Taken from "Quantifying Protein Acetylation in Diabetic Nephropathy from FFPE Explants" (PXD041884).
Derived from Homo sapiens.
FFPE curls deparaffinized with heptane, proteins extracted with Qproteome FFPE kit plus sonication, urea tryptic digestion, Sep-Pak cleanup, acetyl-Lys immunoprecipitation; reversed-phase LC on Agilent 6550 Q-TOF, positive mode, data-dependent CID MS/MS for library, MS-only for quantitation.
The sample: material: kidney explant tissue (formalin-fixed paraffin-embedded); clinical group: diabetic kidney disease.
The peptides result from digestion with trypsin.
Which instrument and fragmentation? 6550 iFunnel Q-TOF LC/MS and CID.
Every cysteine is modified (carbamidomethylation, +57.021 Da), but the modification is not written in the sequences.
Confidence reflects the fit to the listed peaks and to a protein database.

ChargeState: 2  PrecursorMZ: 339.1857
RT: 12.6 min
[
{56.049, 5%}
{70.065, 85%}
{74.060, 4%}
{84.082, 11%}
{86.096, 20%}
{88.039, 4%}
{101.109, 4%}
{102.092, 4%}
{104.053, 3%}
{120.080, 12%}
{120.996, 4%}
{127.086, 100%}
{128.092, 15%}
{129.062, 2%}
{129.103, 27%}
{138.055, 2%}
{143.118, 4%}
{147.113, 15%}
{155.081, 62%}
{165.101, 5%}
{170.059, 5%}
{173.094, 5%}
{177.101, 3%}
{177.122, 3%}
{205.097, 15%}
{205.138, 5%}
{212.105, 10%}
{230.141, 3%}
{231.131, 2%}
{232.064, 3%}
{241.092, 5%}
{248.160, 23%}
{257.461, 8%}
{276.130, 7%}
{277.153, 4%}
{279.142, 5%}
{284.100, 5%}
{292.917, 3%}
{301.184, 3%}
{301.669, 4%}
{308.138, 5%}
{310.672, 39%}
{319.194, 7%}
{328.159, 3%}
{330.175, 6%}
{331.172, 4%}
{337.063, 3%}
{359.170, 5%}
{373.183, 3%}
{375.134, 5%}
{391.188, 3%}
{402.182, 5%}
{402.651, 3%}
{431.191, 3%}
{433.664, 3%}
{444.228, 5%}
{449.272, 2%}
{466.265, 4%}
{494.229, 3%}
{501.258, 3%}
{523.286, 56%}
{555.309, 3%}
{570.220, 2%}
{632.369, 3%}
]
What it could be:
1) GPGFATK (prob. 0.99)
Mods: none
Elemental formula: C31H48N8O9
Monoisotopic mass: 676.3544 Da
Precursor error: +3.6 ppm
Intensity explained: 72%
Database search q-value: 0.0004
Source protein: Fibrillin-1 (FBN1, P35555)
Residues: 1011-1017
Annotation: y1 (147.113), y2 (248.160), y3 (319.194), y4 (466.265), y5 (523.286), y6(2+) (310.672), b2 (155.081), b3 (212.105), b4 (359.170), y1-H2O (129.103), y2-NH3 (231.131), y3-H2O (301.184), y6-H2O(2+) (301.669), a2 (127.086), parent-H2O(2+) (330.175), internal-GF-CO (177.101), internal-GF (205.097), imm(P) (70.065), imm(T) (74.060), imm(K-NH3) (84.082), imm(K) (101.109), imm(F) (120.080)